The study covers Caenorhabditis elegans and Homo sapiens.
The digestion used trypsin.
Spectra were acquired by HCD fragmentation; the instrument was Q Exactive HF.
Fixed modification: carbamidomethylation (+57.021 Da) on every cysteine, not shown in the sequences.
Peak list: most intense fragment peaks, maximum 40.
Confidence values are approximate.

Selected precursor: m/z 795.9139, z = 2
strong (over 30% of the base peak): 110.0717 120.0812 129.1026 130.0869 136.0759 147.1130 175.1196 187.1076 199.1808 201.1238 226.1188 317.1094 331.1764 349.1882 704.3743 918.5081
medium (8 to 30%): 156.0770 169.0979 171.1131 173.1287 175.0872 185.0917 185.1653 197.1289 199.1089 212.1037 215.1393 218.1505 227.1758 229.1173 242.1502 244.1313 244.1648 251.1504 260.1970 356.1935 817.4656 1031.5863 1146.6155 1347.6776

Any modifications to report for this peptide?
Yes, list oxidation on W13.

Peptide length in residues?
It contains 14 residues.

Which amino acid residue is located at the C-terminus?
K, that is, lysine.

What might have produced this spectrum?
GSVSNDLTLNQLW(ox)K [fairly high, 90%]

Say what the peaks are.
147.1130: y1
349.1882: y2
704.3743: y5
817.4656: y6
918.5081: y7
1031.5863: y8
1146.6155: y9
1347.6776: y11
244.1313: b3
129.1026: y1-H2O
130.0869: y1-NH3
331.1764: y2-H2O
226.1188: b3-H2O
317.1094: internal SND
356.1935: internal LNQ

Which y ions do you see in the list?
y1, y2, y5, y6, y7, y8, y9 and y11.

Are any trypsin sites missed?
It has none.

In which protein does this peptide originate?
Sidoreflexin (sfxn-1.5, Q22161, Caenorhabditis elegans), residues 60 to 73.

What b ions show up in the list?
b3.